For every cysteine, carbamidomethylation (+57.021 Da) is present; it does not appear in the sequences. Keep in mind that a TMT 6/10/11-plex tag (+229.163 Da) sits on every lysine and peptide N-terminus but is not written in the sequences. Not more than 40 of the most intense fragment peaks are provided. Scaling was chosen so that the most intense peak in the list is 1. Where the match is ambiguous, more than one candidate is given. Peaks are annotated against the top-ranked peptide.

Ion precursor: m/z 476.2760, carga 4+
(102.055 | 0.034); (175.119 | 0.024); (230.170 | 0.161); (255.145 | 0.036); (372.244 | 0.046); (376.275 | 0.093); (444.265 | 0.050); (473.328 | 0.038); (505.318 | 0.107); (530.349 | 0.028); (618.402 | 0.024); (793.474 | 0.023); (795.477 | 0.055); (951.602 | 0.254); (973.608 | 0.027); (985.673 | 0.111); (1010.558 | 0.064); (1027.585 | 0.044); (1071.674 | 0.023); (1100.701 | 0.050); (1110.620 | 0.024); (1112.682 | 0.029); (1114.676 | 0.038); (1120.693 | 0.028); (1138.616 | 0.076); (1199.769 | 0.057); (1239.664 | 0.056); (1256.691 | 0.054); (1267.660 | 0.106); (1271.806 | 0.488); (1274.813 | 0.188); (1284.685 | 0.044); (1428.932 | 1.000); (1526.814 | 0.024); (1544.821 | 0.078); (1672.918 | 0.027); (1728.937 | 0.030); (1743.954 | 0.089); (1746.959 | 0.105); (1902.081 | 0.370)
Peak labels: y1 +K (376.275), y2 +E (505.318), y3 +I (618.402), b6 (1027.585), b8 +QE (1284.685), b10 +IE (1526.814), b6-NH3 (1010.558), b7-NH3 (1138.616), b8-NH3 (1267.660), a8 (1256.691), p (1902.081), immonium E (102.055), intact tag (230.170)
Likeliest peptide: ERENLRQEIEK (prob. 90%)
Monoisotopic mass: 1901.0736 Da; Precursor error: +0.7 ppm; Share of listed intensity explained: 29%; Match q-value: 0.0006; Organism: Homo sapiens

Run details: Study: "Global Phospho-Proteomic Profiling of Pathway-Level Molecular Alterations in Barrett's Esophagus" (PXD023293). The origin of the sample is Homo sapiens. Proteins were subjected to digestion with trypsin. Run on Q Exactive HF-X. These are deconvoluted peaks, so an ion of higher charge, the precursor included, can appear at its 1+ m/z.